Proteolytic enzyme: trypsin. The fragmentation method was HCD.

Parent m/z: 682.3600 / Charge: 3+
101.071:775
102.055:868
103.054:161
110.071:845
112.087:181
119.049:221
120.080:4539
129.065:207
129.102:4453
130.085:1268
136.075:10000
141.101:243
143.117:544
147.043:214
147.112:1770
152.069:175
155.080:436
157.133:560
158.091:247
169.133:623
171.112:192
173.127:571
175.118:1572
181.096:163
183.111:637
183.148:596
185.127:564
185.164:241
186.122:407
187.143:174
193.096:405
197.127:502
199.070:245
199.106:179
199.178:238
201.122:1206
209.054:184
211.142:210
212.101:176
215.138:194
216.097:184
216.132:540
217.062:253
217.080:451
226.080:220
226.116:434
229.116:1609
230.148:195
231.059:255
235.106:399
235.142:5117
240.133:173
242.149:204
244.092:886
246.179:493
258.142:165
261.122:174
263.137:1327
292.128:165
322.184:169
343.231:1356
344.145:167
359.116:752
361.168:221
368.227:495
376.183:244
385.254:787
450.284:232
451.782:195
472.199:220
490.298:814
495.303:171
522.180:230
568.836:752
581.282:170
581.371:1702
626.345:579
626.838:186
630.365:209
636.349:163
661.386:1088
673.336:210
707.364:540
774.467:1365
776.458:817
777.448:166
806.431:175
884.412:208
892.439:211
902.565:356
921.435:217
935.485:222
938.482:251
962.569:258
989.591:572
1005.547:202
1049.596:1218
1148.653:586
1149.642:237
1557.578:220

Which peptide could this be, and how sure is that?
YVLDDQYVSSVGTKFPVK
Confidence in the match: high, 99%
Runners-up: nothing close

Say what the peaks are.
147.112 [y1 +K] | 246.179 [y2 +V] | 343.231 [y3 +P] | 490.298 [y4 +F] | 776.458 [y7 +GTK] | 1049.596 [y10 +SSV] | 1148.653 [y11 +V] | 263.137 [b2 +YV] | 129.102 [y1-H2O] | 130.085 [y1-NH3] | 235.142 [a2] | 169.133 [internal PV-CO] | 197.127 [internal PV] | 201.122 [internal LD-CO] | 216.097 [internal DQ-CO] | 229.116 [internal LD] | 230.148 [internal TK] | 231.059 [internal DD] | 240.133 [internal VGT-H2O] | 244.092 [internal DQ] | 258.142 [internal VGT] | 292.128 [internal QY] | 344.145 [internal LDD] | 359.116 [internal DDQ] | 472.199 [internal LDDQ] | 522.180 [internal DDQY] | 101.071 [immonium Q] | 120.080 [immonium F] | 136.075 [immonium Y]